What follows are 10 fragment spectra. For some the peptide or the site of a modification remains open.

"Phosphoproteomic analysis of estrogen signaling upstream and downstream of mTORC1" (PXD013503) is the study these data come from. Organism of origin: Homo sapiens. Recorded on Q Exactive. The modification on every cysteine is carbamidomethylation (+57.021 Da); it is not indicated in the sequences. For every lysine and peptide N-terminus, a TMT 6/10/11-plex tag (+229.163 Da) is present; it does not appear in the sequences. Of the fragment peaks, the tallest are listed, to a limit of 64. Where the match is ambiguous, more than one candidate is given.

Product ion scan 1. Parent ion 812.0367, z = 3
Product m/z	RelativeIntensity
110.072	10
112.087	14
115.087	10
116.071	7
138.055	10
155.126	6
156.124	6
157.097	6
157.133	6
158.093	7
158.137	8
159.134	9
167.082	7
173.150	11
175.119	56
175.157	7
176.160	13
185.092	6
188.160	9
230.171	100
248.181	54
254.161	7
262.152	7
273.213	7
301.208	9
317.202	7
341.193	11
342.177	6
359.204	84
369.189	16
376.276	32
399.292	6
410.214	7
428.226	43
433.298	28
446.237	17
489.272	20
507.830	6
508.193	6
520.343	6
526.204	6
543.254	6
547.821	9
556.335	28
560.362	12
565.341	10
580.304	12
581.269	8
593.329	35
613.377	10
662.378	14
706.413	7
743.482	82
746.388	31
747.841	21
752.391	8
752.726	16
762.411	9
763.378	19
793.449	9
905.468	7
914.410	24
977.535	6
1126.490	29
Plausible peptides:
1) SKS(ph)PRDPDANWDS(ph)PSR picked at isotope +1 | secure, 98%
Calculated monoisotopic mass: 2432.0929 Da
Precursor neutral mass: 2433.088 Da (M+1 peak)
Peaks accounted for: 230.17 intact tag, 359.20 y3, 743.48 b3-H3PO4, 175.12 y1, 428.23 y4-H3PO4, 1126.49 y10-H3PO4, 556.34 b6-H3PO4^2+, 914.41 y8-H3PO4, 747.84 y13-H3PO4^2+, 369.19 int(PRD), 112.09 R-NH3 immonium, 662.38 b8-H3PO4^2+, 341.19 y3-H2O, 581.27 int(PRDPD), 905.47 b12-H3PO4^2+, 317.20 b1, 158.09 y1-NH3, 167.08 int(PS-H2O), 254.16 int(PR), 262.15 y2, 157.10 int(PS-CO), 543.25 y5-H3PO4, 526.20 y4, 342.18 y3-NH3, 185.09 int(PS), 508.19 y4-H2O

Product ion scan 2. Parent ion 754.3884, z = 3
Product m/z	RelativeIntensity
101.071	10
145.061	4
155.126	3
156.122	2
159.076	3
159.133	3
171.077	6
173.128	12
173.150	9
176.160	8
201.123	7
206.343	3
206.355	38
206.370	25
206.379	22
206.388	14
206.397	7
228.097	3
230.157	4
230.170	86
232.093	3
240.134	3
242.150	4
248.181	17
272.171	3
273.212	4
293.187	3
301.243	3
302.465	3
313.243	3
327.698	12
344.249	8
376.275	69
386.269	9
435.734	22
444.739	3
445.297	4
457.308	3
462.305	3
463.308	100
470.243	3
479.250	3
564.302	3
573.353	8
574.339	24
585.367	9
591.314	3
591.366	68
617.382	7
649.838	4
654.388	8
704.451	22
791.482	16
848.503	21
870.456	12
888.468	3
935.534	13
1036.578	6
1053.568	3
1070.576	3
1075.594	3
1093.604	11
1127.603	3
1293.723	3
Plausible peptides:
1) RAQS(ph)TDSLGTSGSLQSK | probable, 90%
2) RAQSTDS(ph)LGTSGSLQSK | outside chance, 5%
Calculated monoisotopic mass: 2260.1466 Da
Mass error: -1.4 ppm
Precursor neutral mass: 2260.143 Da
Peaks accounted for for the first candidate: 463.31 y2, 230.17 intact tag, 376.28 y1, 591.37 y3, 574.34 y3-NH3, 704.45 y4, 435.73 b6-H3PO4^2+, 848.50 y6, 791.48 y5, 935.53 y7, 173.13 int(SL-CO), 327.70 b4-H3PO4^2+, 870.46 b6-H3PO4, 1093.60 y9, 101.07 Q immonium, 585.37 b3, 386.27 b1, 573.35 y3-H2O, 654.39 b4-H3PO4, 201.12 int(SL), 1036.58 y8, 242.15 int(LQ), 145.06 int(SG), 445.30 y2-H2O, 232.09 int(SGS), 479.25 b7-H3PO4^2+, 293.19 b3^2+, 457.31 b2, 1293.72 y11, 1127.60 b9-H3PO4, 1075.59 y9-H2O, 564.30 b9-H3PO4^2+, 159.08 int(GT), 1070.58 b8-H3PO4

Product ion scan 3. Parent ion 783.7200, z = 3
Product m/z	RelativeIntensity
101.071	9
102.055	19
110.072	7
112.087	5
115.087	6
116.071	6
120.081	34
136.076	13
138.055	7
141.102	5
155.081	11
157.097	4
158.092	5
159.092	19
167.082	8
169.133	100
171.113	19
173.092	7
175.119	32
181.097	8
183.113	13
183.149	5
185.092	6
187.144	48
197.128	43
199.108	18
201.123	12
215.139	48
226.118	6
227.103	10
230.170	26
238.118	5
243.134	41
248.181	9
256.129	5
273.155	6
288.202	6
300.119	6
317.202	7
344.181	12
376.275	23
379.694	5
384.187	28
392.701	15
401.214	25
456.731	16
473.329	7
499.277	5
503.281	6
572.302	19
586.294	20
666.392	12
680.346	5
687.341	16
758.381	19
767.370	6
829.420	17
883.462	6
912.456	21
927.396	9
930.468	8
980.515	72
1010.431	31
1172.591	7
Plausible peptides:
1) SWS(ph)WATLEVPVPTGQPER | secure, 99%
Calculated monoisotopic mass: 2348.1405 Da
Mass error: -1.0 ppm
Precursor neutral mass: 2348.138 Da
Peaks accounted for: 980.52 y9, 175.12 y1, 1010.43 b6-H2O, 384.19 y3-NH3, 230.17 intact tag, 401.21 y3, 586.29 y5, 159.09 W immonium, 758.38 b4-H3PO4, 572.30 b3-H3PO4, 102.06 E immonium, 829.42 b5-H3PO4, 687.34 y6, 392.70 y7^2+, 344.18 int(TLE), 101.07 Q immonium, 927.40 b5, 930.47 b6-H3PO4, 1172.59 b8-H3PO4, 317.20 b1, 503.28 b2, 883.46 y8, 767.37 y7-NH3, 256.13 int(PTG), 238.12 int(PTG-H2O), 112.09 R-NH3 immonium, 158.09 y1-NH3

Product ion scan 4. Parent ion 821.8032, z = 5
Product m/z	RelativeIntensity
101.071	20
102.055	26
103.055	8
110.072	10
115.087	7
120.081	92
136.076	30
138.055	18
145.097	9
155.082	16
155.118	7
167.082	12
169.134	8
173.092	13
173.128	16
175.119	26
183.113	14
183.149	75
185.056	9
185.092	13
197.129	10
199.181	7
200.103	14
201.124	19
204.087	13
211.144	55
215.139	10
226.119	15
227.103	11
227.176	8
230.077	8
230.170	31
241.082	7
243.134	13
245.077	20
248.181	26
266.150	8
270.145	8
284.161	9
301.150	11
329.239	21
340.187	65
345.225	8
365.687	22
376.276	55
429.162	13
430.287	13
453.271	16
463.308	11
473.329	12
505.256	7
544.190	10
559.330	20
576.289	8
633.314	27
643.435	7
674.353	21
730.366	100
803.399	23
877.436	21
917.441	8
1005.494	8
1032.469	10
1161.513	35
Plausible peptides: unknown
Precursor neutral mass: 4103.980 Da

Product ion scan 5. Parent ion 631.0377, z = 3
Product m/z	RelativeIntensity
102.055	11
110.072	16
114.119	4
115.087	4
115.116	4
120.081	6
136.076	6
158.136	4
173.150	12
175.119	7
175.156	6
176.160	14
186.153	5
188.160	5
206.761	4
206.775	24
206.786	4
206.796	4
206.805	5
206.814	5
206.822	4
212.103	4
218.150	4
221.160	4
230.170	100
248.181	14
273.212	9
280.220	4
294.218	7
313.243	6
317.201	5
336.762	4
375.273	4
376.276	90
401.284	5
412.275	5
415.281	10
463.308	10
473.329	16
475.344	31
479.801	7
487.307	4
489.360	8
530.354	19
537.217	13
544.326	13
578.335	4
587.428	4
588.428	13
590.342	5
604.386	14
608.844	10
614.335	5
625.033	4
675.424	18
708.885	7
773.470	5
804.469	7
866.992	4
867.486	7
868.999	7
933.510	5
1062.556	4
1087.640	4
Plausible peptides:
1) KLEEEEAEVK | secure, 99%
Calculated monoisotopic mass: 1890.0918 Da
Mass error: -0.3 ppm
Precursor neutral mass: 1890.091 Da
Peaks accounted for: 230.17 intact tag, 376.28 y1, 475.34 y2, 675.42 y4, 604.39 y3, 544.33 b5^2+, 102.06 E immonium, 608.84 b6^2+, 415.28 b3^2+, 294.22 b1^2+, 479.80 b4^2+, 708.89 b8^2+, 804.47 y5, 933.51 y6, 1062.56 y7, 625.03 parent-H2O^3+, 1087.64 b5, 587.43 b1

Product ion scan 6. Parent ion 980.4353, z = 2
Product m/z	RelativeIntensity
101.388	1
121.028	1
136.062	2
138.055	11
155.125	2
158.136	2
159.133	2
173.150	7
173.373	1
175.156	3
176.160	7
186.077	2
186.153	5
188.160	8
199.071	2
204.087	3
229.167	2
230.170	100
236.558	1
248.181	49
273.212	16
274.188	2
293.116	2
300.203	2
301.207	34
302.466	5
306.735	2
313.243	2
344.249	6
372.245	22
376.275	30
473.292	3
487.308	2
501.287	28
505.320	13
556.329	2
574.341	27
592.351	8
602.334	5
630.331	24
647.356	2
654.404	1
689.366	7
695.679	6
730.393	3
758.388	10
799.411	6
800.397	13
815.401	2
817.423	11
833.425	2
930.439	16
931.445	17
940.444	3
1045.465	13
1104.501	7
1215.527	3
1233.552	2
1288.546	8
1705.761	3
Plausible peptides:
1) S(ph)SSTRSDMQQS(ph)K | uncertain, 40%
2) SSSTRS(ph)DMQQS(ph)K | outside chance, 20%
3) SS(ph)STRSDMQQS(ph)K | outside chance, 15%
4) SSS(ph)TRSDMQQS(ph)K | outside chance, 10%
5) none of these | outside chance, 15%
Precursor neutral mass: 1958.856 Da
Peaks accounted for for the first candidate: 230.17 intact tag, 376.28 y1, 931.45 parent-H3PO4^2+, 930.44 y5, 1045.47 y6, 817.42 b6-H3PO4, 799.41 y4, 730.39 b5-H3PO4
Further peaks fit a co-eluting peptide: AAEEQGDDQDS(ph)EK, charge 2, m/z 980.43; its peaks: 372.25 b2, 501.29 b3, 505.32 y2, 630.33 b4, 758.39 b5, 1288.55 b10

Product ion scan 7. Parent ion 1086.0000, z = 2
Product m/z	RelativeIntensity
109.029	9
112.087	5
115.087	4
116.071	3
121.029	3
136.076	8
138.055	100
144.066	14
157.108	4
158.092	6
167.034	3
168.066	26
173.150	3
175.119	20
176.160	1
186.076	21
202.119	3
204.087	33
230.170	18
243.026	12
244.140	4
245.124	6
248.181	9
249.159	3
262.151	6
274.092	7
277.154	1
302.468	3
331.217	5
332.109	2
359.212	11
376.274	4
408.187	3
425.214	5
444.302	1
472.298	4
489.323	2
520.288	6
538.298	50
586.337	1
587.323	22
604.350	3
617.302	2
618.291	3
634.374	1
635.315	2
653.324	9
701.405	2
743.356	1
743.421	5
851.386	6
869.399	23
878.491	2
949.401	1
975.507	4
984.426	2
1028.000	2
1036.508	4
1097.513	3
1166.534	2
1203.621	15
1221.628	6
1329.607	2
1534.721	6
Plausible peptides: no reliable match
Precursor neutral mass: 2169.985 Da

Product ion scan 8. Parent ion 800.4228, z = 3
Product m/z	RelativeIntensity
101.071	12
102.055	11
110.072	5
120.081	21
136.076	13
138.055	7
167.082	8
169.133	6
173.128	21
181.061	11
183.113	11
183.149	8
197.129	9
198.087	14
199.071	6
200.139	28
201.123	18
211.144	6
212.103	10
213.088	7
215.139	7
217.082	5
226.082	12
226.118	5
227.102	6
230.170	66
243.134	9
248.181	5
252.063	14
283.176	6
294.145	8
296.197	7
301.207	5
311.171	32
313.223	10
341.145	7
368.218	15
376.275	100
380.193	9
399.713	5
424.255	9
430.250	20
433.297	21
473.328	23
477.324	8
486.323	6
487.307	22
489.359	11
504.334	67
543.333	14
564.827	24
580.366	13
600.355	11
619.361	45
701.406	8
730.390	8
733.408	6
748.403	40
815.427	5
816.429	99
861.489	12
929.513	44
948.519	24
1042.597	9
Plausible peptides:
1) AELGTDLLS(ph)QLSLEDQK picked at isotope +1 | probable, 95%
Calculated monoisotopic mass: 2397.2446 Da
Precursor neutral mass: 2398.247 Da (M+1 peak)
Peaks accounted for: 376.28 y1, 816.43 b6, 504.33 y2, 230.17 intact tag, 619.36 y3, 929.51 b7, 748.40 y4, 948.52 y6, 487.31 y2-NH3, 173.13 int(LS-CO), 430.25 b2, 201.12 int(LS), 543.33 b3, 861.49 y5, 101.07 Q immonium, 600.36 b4, 102.06 E immonium, 183.11 int(LS-H2O), 1042.60 b8, 243.13 int(EL), 730.39 y4-H2O, 701.41 b5, 215.14 int(EL-CO), 199.07 int(TD-H2O), 486.32 y2-H2O, 217.08 int(TD), 301.21 b1

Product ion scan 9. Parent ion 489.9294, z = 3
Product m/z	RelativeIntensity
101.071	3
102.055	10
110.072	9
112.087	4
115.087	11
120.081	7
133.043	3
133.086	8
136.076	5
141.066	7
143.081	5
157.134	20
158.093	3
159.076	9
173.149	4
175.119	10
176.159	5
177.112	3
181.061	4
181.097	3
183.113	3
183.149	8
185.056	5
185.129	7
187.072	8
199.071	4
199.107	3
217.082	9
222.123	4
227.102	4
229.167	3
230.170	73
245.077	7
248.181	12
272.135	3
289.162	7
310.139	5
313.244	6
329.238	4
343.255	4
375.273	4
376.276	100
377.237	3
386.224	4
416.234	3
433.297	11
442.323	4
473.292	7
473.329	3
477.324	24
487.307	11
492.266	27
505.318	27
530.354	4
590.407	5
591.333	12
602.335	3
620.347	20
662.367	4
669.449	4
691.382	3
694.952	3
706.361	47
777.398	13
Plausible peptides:
1) FDVDAADEK | secure, 99%
Calculated monoisotopic mass: 1466.7659 Da
Mass error: +0.3 ppm
Precursor neutral mass: 1466.766 Da
Peaks accounted for: 376.28 y1, 230.17 intact tag, 706.36 b4, 492.27 b2, 505.32 y2, 620.35 y3, 777.40 b5, 591.33 b3, 115.09 int(AA-CO), 487.31 y2-H2O, 102.06 E immonium, 217.08 int(DE-CO), 159.08 int(DA-CO), 187.07 int(DA), 245.08 int(DE), 120.08 F immonium, 143.08 int(AA), 377.24 b1, 602.34 y3-H2O, 691.38 y4

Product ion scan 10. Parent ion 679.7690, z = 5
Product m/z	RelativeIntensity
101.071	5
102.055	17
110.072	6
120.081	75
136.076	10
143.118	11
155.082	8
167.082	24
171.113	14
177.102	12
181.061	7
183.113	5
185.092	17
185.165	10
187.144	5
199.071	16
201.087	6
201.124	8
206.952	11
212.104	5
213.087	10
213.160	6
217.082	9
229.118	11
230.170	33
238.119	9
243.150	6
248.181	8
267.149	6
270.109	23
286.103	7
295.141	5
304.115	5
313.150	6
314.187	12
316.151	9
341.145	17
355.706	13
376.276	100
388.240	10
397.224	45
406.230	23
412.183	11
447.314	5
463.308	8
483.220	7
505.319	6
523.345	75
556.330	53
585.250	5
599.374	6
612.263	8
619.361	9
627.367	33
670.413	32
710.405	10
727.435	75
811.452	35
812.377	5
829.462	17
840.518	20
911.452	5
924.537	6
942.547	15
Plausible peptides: unassigned
Precursor neutral mass: 3393.809 Da